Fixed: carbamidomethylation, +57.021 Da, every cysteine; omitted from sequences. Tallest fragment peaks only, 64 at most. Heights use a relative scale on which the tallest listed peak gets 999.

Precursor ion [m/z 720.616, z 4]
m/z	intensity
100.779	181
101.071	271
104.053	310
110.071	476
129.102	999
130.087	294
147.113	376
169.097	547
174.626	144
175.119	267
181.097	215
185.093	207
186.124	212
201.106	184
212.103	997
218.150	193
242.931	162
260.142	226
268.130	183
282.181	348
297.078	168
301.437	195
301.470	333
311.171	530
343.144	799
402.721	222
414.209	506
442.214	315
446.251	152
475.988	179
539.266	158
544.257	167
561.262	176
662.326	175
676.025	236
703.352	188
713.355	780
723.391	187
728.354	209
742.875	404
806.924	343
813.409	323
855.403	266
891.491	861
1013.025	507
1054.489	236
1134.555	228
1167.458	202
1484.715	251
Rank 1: MPNVPSTQPAIMKPTEEHPAYTQIAK (90%)
Calculated mass: 2878.4357 Da
Neutral mass: 2878.435 Da
Matched peaks: 129.102 = y1-H2O; 891.491 = y8; 343.144 = b3; 311.171 = int(PNV); 1013.025 = y18 2+; 110.071 = Imm-H; 742.875 = y13 2+; 147.113 = y1; 282.181 = int(PAI); 806.924 = y14 2+; 813.409 = y22 3+; 442.214 = b4; 104.053 = Imm-M; 130.087 = y1-NH3; 101.071 = Imm-Q; 855.403 = b8; 1484.715 = y13; 218.150 = y2; 723.391 = y6; 201.106 = a2; 539.266 = b5; 446.251 = y8 2+

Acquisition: Organism(s): Sus scrofa domesticus. Proteolysis was carried out with trypsin. How were the spectra acquired? On Q Exactive HF, using HCD.